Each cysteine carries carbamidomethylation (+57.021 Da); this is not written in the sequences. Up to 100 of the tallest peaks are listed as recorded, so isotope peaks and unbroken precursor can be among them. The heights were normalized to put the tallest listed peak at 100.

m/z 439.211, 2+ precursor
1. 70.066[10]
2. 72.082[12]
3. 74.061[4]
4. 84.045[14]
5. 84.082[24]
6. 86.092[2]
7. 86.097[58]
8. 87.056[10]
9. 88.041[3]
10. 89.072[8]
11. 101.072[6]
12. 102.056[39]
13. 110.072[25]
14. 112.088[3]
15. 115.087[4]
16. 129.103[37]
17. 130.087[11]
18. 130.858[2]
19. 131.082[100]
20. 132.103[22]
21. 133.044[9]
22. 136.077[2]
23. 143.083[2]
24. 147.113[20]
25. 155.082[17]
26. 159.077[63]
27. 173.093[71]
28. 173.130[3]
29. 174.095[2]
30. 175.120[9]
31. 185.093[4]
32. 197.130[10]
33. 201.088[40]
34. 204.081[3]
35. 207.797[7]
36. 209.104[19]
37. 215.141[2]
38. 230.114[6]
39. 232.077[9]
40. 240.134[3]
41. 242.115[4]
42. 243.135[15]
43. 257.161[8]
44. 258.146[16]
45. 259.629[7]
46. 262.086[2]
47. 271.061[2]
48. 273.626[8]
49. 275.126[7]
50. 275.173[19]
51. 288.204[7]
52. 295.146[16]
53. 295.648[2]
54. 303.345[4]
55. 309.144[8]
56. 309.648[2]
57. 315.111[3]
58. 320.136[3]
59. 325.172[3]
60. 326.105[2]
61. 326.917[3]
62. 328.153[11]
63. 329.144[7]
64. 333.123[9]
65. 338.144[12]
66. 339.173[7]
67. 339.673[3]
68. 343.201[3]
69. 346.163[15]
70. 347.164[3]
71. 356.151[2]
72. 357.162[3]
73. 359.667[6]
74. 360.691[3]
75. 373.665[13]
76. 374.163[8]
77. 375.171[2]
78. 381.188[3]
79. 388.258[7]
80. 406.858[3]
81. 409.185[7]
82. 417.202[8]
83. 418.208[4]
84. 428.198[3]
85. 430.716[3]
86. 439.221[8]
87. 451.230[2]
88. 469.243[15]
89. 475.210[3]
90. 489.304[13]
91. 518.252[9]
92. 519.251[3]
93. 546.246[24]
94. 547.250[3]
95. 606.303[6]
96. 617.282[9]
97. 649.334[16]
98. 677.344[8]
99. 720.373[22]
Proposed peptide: AEAHHAEL
P(correct): 98%
Molecular formula: C37H56N12O13; Bond coverage: 6 of 7; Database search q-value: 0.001; Protein match: Stromal cell-derived factor 2 (SDF2, Q99470); Residues: 204-211; Residues whose order the peaks leave open: A1-E2
Peak labels: 84.045 = Imm-E-H2O, 86.097 = Imm-L/I, 102.056 = Imm-E, 110.072 = Imm-H, 132.103 = y1+, 173.093 = a2+, 174.095 = a2+ isotope, 201.088 = b2+, 243.135 = y2-H2O+, 273.626 = b5++, 309.144 = b6++, 309.648 = b6++ isotope, 339.173 = y6++, 339.673 = y6++ isotope, 346.163 = internal-AHH, 347.164 = internal-AHH isotope, 373.665 = b7++, 374.163 = b7++ isotope, 381.188 = a4+, 409.185 = b4+, 417.202 = internal-AHHA, 418.208 = internal-AHHA isotope, 451.230 = y4-H2O+, 469.243 = y4+, 475.210 = internal-EAHH, 518.252 = a5+, 519.251 = a5+ isotope, 546.246 = b5+, 547.250 = b5+ isotope, 606.303 = y5+, 617.282 = b6+, 677.344 = y6+

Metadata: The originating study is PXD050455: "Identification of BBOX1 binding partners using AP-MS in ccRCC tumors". Organism(s): Homo sapiens. Digestion was done with trypsin. MS2 spectra: HCD, acquired on Q Exactive HF.